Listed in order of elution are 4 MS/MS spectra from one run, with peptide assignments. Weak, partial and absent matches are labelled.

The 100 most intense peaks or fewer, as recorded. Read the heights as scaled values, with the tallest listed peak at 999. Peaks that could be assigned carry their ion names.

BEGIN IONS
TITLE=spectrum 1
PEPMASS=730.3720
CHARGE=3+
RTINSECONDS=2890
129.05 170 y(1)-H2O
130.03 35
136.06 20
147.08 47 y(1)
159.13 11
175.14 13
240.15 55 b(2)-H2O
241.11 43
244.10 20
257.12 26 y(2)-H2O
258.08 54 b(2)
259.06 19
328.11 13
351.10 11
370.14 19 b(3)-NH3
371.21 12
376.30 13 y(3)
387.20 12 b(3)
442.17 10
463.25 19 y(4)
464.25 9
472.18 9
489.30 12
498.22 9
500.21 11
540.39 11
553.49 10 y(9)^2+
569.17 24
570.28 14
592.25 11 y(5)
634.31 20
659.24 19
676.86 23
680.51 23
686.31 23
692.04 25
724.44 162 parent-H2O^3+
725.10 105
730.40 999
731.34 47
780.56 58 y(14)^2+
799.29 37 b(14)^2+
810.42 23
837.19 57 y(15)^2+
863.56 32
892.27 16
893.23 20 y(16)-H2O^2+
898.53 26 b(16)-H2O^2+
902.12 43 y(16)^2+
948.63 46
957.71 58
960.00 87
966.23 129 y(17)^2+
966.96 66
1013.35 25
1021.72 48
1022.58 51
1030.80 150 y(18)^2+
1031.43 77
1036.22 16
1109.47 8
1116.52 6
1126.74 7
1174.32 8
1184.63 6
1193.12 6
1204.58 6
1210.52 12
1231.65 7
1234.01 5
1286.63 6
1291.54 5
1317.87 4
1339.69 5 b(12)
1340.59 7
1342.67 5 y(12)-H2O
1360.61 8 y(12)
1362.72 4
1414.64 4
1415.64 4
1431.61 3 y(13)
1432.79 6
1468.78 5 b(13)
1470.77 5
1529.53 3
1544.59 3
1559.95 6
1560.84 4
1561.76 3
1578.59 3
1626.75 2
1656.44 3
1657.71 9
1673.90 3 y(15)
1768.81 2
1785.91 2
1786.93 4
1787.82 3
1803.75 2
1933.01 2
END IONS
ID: KEEELQ[+0.9840]AALARVEEESTQK (0.80)

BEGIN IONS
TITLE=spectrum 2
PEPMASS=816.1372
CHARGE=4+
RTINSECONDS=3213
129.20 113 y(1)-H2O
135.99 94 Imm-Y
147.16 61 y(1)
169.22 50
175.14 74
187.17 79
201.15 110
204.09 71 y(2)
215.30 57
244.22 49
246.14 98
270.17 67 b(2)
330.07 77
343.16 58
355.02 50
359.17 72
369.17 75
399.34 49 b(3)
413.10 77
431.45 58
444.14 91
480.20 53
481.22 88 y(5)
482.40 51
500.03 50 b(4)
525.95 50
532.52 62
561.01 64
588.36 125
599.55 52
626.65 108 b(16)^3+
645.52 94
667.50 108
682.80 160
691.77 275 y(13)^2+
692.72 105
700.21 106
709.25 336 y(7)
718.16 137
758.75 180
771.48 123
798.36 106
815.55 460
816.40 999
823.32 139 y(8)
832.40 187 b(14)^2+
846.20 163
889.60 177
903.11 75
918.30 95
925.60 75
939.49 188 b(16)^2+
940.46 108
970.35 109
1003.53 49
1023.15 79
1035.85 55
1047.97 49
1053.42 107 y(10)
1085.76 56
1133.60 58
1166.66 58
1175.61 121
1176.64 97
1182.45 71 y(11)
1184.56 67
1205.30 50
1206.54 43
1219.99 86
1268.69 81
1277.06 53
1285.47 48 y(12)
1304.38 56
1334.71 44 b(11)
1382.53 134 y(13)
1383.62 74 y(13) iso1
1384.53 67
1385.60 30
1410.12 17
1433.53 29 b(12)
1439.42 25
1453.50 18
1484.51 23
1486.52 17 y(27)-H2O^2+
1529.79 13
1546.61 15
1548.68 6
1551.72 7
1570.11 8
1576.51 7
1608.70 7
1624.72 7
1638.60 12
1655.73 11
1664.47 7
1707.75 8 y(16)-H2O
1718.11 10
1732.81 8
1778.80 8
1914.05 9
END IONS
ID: IRETKEVYEGEVTELTPCETENPMGGYGK picked at isotope +2 (0.99)
Modified residues: none
Monoisotopic mass: 3258.5061 Da
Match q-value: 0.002

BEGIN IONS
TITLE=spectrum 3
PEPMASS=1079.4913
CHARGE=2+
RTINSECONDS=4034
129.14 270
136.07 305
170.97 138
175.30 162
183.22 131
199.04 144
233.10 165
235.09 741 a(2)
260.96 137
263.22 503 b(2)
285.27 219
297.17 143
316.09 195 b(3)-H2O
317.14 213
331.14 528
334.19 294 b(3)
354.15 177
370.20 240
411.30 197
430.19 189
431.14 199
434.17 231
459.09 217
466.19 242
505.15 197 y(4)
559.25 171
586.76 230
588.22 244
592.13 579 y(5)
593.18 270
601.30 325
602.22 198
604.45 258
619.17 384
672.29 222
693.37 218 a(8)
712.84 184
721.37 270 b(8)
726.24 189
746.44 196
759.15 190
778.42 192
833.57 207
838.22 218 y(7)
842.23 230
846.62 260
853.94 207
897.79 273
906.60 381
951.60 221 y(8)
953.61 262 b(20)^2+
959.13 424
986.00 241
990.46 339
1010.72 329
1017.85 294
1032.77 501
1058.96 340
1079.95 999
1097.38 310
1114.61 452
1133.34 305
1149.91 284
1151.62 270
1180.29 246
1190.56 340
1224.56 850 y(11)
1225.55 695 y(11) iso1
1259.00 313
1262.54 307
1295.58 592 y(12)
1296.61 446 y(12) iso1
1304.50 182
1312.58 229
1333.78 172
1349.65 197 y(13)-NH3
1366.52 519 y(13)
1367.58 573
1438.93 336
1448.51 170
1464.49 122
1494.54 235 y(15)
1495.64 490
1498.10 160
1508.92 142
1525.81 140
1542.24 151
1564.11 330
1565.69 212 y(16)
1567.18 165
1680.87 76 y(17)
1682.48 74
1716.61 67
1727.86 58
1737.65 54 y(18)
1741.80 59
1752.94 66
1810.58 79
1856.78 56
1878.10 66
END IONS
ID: YVASGDAGAAAGESLFVSN[+0.9840]HAY (0.95)
Modified residues: deamidation on N19
Monoisotopic mass: 2156.9651 Da
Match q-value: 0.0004

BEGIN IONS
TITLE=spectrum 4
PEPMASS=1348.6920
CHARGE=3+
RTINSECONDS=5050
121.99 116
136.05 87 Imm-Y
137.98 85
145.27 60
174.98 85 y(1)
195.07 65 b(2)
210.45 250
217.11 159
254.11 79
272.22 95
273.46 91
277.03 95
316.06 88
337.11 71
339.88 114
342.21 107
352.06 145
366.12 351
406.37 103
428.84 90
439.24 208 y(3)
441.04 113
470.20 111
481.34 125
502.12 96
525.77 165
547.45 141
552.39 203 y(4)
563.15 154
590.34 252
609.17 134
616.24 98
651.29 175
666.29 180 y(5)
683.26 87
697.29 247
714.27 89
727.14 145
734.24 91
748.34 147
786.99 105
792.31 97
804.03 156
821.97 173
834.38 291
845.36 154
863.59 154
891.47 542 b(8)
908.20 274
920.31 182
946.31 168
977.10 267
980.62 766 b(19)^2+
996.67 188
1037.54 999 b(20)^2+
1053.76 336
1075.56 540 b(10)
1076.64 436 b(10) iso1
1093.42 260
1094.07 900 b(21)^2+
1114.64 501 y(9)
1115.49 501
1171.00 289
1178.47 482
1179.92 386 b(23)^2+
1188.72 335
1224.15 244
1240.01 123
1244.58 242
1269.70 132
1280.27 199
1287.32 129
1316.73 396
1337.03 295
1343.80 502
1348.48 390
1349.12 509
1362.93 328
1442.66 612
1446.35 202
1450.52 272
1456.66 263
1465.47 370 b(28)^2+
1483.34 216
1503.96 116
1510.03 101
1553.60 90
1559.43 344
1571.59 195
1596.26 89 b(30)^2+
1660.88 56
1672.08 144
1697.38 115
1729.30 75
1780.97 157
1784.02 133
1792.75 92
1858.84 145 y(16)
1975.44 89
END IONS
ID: HGIRNSLLLAPMPTASTAQILGN[+0.9840]NESIEPYTSNIYTR (0.25); else HGIRNSLLLAPMPTASTAQILGNNESIEPYTSN[+0.9840]IYTR (0.25); else HGIRNSLLLAPMPTASTAQILGNNESIEPYTSNIYTR picked at isotope +1 (0.10); else HGIRNSLLLAPMPTASTAQILGNN[+0.9840]ESIEPYTSNIYTR (0.10)

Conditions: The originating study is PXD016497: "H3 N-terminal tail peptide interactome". Organism(s): Xenopus laevis. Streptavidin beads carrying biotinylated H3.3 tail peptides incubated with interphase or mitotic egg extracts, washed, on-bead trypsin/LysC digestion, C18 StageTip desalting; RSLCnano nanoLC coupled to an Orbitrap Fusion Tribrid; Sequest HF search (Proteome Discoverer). Recorded for this sample: material: egg extract; extract: biotinylated H3.3 N-terminal tail peptide pull-down, streptavidin beads. Digest: trypsin. Ion dissociation was performed by HCD. Fragment tolerance: 0.5 m/z.